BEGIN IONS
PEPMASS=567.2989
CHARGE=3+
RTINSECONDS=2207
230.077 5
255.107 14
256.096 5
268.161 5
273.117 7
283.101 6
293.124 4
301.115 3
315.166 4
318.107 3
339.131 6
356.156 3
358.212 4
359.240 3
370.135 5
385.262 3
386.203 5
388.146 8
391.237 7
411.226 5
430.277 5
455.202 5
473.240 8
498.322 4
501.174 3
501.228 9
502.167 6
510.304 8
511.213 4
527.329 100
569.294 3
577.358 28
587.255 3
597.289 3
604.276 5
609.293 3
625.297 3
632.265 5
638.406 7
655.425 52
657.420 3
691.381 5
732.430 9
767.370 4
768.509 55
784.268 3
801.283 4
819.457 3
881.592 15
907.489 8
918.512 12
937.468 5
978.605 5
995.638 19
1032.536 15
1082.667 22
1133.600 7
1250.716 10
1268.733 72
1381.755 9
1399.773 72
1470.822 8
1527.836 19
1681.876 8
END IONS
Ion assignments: 359.240 -> y3 +LAR; 430.277 -> y4 +A; 527.329 -> y5 +P; 655.425 -> y6 +K; 768.509 -> y7 +L; 881.592 -> y8 +L; 995.638 -> y9 +N; 498.322 -> y9++; 1082.667 -> y10 +S; 577.358 -> y11++ +A; 1268.733 -> y12 +D; 1399.773 -> y13 +M; 1470.822 -> y14 +A; 1527.836 -> y15 +G; 230.077 -> b3 +GDG; 301.115 -> b4 +A; 510.304 -> y5-NH3; 978.605 -> y9-NH3; 1250.716 -> y12-H2O; 1381.755 -> y13-H2O; 691.381 -> y13-H2O++; 283.101 -> b4-H2O; 801.283 -> b9-H2O; 315.166 -> internal SNL; 386.203 -> internal ASNL; 388.146 -> internal DASN
Candidates:
1. GDGAMDASNLLKPALAR (confidence 99%)
Chemical formula: C71H122N22O24S
Calculated monoisotopic mass: 1698.8723 Da
Mass error: +1.5 ppm
Bond coverage: 13 of 16
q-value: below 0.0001
Protein match: Chaperone protein ClpB (clpB, Q9A9T4)
Location: 289-305
Taxon: Caulobacter vibrioides
Neutral mass: 1698.875 Da
Order not shown by the fragments: G1-D2, L15-R17

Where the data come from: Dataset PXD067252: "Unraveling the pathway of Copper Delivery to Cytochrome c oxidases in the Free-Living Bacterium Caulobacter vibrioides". Species sampled: Caulobacter vibrioides NA1000. Sample conditions: strain: NA1000; material: whole cells. The enzyme used for digestion was trypsin. Measurements were performed with timsTOF Pro as the instrument.